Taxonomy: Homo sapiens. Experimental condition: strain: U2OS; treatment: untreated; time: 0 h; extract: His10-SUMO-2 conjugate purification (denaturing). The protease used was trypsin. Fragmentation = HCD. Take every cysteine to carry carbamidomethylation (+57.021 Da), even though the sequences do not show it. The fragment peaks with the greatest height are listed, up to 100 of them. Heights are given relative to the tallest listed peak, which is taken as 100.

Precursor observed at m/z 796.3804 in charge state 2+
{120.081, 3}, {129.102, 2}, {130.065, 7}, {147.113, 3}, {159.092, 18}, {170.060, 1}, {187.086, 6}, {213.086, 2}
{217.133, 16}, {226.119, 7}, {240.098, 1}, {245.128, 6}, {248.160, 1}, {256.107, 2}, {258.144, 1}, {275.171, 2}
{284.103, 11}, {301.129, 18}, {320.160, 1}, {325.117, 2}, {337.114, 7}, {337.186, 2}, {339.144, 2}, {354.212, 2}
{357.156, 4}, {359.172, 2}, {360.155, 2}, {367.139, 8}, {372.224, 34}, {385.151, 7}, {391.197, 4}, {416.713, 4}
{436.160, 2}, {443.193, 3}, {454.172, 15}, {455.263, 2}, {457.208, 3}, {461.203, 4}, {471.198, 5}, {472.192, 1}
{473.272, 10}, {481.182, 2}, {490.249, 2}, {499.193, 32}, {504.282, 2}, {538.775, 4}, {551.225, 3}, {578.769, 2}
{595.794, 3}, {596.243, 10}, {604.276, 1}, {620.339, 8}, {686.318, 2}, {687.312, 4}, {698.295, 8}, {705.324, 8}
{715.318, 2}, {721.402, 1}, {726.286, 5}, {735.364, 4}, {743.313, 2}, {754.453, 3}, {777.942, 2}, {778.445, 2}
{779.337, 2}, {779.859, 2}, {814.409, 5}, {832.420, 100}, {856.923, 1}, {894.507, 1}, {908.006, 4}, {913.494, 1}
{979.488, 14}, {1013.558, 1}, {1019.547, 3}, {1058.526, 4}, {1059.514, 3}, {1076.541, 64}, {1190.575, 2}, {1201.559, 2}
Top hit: QSWNPFPDFTPQK
Reliability: high
Modifications: none; Molecular formula: C75H102N18O21; Mass error: -0.3 ppm; Matched intensity: 75%; Bonds covered: 10 of 12; Neutral mass: 1590.746 Da; Residues whose order the peaks leave open: Q1-W3
Fragment annotation: immonium F (120.081); y1-H2O (129.102); y1 (147.113); immonium W (159.092); internal PD (213.086); internal PF-CO (217.133); internal PQ (226.119); internal PF (245.128); y2-NH3 (258.144); y2 (275.171); internal WN (301.129); y3-H2O (354.212); internal NPF (359.172); internal FPD (360.155); y3 (372.224); b3-NH3 (385.151); y7 2+ (416.713); y4-H2O (455.263); internal PFPD (457.208); internal PDFT (461.203); y4 (473.272); y8 2+ (490.249); b4-NH3 (499.193); y9 2+ (538.775); y10 2+ (595.794); b5-NH3 (596.243); internal PFPDF (604.276); y5 (620.339); internal PDFTPQ (686.318); internal PFPDFT (705.324); y6 (735.364); b6-NH3 (743.313); y7-H2O (814.409); y7 (832.420); y8 (979.488); y9-H2O (1058.526); y9-NH3 (1059.514); y9 (1076.541); y10 (1190.575)